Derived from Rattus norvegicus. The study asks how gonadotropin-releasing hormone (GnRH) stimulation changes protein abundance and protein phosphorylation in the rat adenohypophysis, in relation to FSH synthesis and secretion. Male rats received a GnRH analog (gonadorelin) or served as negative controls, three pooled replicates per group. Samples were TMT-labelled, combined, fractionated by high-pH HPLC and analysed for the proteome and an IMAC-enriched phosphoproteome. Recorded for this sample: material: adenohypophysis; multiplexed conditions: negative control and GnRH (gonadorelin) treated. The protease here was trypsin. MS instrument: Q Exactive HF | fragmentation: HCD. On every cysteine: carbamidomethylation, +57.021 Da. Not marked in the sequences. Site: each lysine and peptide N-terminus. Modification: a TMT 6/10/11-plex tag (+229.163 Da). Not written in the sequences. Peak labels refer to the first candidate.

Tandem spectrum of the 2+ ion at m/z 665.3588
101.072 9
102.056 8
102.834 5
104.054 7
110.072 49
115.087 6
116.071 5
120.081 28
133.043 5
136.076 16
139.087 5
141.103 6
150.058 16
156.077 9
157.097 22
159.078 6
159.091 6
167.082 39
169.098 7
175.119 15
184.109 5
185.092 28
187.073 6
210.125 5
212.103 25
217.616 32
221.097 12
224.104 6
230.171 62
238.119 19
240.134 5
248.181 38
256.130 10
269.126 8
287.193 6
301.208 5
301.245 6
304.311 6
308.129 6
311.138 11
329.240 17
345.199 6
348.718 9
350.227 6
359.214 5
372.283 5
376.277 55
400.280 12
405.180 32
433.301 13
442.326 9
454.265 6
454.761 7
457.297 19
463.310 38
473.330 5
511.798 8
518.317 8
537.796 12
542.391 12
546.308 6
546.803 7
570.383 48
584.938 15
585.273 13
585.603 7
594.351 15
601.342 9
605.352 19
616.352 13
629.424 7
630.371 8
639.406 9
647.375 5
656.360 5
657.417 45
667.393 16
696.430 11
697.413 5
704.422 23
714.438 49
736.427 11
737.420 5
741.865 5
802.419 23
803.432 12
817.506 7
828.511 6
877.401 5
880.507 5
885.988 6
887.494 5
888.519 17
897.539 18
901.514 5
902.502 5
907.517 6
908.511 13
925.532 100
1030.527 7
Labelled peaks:
- y1 +M, 150.058
- y2 +A, 221.097
- y3 +S, 308.129
- y4 +P, 405.180
- b1 +G, 287.193
- b2 +I, 400.280
- b3 +G, 457.297
- b4 +L, 570.383
- b5 +S, 657.417
- b6 +G, 714.438
- b8 +PN, 925.532
- b5-H2O, 639.406
- b6-H2O, 696.430
- b8-H2O, 907.517
- b8-NH3, 908.511
- a2, 372.283
- a4, 542.391
- a5, 629.424
- a8, 897.539
- precursor-H2O^2+, 656.360
- int PSA-H2O, 238.119
- int PSA, 256.130
- int GPN, 269.126
- imm(M), 104.054
- intact tag, 230.171
Likeliest peptide: GIGLSGPNPSAM
Assignment confidence: 0.99
Alternatives: none
Modifications: only the fixed ones
Chemical formula: C54[13C]4H97N14[15N]O18S
Monoisotopic mass: 1328.6961 Da
Precursor mass error: +5.2 ppm
Bonds covered: 10 of 11
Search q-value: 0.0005
Protein match: Decreased expression in renal and prostate cancer protein (Derpc, B2RYL1)
Location: 327-338
Protein's organism: Rattus norvegicus
Precursor neutral mass: 1328.703 Da
Peptide ends: one end was not made by the enzyme